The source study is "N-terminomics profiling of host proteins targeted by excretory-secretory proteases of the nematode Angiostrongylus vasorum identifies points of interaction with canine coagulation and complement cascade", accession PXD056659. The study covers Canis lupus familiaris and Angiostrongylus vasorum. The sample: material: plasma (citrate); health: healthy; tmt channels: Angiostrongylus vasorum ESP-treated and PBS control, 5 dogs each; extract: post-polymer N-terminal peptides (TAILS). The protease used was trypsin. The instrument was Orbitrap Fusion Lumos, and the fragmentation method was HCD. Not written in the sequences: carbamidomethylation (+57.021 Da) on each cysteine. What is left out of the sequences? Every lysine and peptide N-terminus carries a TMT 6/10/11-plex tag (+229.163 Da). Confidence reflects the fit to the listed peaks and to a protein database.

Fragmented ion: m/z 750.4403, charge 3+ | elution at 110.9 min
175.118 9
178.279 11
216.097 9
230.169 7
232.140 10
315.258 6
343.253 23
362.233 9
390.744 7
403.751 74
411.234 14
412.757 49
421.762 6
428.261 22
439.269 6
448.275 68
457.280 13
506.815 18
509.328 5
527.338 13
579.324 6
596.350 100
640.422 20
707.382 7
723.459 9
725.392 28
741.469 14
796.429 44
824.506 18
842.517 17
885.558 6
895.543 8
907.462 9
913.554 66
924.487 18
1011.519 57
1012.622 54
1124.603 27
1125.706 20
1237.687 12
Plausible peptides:
* IPSLTTAVLLSQAEPAPVGR, very high
Chemical formula: C98[13C]4H174N25[15N]O30
Calculated mass: 2248.2994 Da
Mass error: -0.1 ppm
Bond coverage: 16 of 19
Protein match: Hepatocyte growth factor activator serine proteases (HGFAC, Q6QNF4)
Position in protein: 371-390
Measured neutral mass: 2248.299 Da
Residues the ladder does not order: P2-S3, P15-A16, P17-V18
Annotated peaks: {"175.118": "y(1)", "216.097": "int SQ", "230.169": "cleaved tag", "232.140": "y(2)", "315.258": "a(1)", "343.253": "b(1)", "411.234": "y(4)-NH3", "428.261": "y(4)", "509.328": "b(3)-H2O", "527.338": "b(3)", "579.324": "y(6)-NH3", "596.350": "y(6)", "640.422": "b(4)", "707.382": "y(7)-H2O", "723.459": "b(5)-H2O", "725.392": "y(7)", "741.469": "b(5)", "796.429": "y(8)", "824.506": "b(6)-H2O", "842.517": "b(6)", "885.558": "a(7)", "895.543": "b(7)-H2O", "907.462": "y(9)-NH3", "913.554": "b(7)", "924.487": "y(9)", "1011.519": "y(10)", "1012.622": "b(8)", "1124.603": "y(11)", "1125.706": "b(9)", "1237.687": "y(12)"}